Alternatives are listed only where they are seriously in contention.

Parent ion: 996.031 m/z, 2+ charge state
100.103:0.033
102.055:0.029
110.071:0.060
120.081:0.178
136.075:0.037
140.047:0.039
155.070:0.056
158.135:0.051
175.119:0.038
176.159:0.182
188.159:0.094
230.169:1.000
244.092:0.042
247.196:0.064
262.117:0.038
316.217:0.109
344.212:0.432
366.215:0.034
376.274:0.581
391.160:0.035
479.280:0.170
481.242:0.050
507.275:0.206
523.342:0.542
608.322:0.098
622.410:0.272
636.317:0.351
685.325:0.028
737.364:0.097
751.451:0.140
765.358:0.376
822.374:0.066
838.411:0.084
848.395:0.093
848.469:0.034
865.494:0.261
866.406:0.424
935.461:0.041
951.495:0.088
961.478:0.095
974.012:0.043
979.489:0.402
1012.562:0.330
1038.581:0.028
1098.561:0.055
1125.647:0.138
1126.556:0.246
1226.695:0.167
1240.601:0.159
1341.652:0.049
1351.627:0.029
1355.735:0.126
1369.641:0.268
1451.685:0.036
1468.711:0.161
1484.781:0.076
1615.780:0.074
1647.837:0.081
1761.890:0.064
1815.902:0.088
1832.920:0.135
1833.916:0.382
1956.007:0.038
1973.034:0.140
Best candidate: (+229.16)-NYEETLFNEVFK(+229.16) (confidence 0.99)
Modifications: a TMT 6/10/11-plex tag on the N-terminus and a TMT 6/10/11-plex tag on K12 | Calculated mass: 1990.0453 Da | Explained intensity: 82% | Bond coverage: 11 of 11 | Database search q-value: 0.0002
Annotated peaks:
376.274: y1+
523.342: y2+
622.410: y3+
751.451: y4+
865.494: y5+
1012.562: y6+
1125.647: y7+
1226.695: y8+
1355.735: y9+
1484.781: y10+
1647.837: y11+
344.212: b1+
507.275: b2+
636.317: b3+
765.358: b4+
866.406: b5+
979.489: b6+
1126.556: b7+
1240.601: b8+
1369.641: b9+
1468.711: b10+
1615.780: b11+
848.469: y5-NH3+
848.395: b5-H2O+
961.478: b6-H2O+
1351.627: b9-H2O+
1451.685: b10-NH3+
316.217: a1+
479.280: a2+
608.322: a3+
737.364: a4+
838.411: a5+
951.495: a6+
1098.561: a7+
1341.652: a9+
244.092: internal NE
262.117: internal FN
391.160: internal FNE
102.055: imm. E
120.081: imm. F
136.075: imm. Y
230.169: whole tag

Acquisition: Derived from Nematostella vectensis. Sample details: material: decellularized mesoglea (extracellular matrix). The protein sample was treated with trypsin for digestion. MS instrument: Q Exactive.